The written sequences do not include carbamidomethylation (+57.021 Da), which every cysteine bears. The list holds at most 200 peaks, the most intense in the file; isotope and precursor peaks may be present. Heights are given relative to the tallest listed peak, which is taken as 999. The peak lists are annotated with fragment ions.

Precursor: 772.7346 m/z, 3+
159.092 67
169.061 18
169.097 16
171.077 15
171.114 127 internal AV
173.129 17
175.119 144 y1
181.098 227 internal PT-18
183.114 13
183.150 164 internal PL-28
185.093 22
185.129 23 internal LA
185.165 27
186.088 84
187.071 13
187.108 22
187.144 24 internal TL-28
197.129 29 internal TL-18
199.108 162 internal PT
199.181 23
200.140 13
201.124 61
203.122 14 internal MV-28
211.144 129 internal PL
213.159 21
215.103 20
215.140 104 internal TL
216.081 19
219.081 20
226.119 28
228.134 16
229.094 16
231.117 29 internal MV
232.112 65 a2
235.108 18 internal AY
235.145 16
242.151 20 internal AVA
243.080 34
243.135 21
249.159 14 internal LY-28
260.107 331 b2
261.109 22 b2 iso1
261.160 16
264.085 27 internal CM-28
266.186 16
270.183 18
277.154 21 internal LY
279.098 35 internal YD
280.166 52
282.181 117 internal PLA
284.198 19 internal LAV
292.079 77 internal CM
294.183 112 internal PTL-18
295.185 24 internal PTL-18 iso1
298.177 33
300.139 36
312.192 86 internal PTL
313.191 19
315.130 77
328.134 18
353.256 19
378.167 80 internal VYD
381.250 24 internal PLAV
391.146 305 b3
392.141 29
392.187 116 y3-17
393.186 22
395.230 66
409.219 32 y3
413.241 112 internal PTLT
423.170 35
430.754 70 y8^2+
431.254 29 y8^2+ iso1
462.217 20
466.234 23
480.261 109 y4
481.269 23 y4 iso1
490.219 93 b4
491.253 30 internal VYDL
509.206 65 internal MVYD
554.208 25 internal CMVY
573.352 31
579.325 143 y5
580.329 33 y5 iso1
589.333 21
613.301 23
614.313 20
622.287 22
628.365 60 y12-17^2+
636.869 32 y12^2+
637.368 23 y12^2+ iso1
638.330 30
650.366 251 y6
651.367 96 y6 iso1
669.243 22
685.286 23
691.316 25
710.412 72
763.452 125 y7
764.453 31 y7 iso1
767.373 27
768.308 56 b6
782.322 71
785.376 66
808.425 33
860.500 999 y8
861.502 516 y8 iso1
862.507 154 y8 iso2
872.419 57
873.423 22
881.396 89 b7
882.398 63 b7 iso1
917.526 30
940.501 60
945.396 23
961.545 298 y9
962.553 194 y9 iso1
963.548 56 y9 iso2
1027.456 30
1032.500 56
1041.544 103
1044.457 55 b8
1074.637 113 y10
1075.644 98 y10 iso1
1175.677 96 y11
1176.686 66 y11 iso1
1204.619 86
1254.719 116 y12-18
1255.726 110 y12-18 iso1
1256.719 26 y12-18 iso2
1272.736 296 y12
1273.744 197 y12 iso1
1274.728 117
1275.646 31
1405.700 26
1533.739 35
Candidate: VCMVYDLYPTLTPLAVAYAR
How sure: secure
Elemental formula: C107H166N24O29S2
Precursor mass error: +5.4 ppm
Share of listed intensity explained: 77%
From protein: Bifunctional purine biosynthesis protein ATIC (Atic, Q9CWJ9)
Order not shown by the fragments: V1-C2, Y5-D6, Y18-A19

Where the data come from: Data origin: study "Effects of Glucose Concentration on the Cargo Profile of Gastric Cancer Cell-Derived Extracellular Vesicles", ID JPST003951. Sample: Mus musculus. The sample: strain: GAN-KP gastric cancer cells; material: extracellular vesicles from conditioned medium. Peptides were produced with trypsin as the protease. Run on Q Exactive.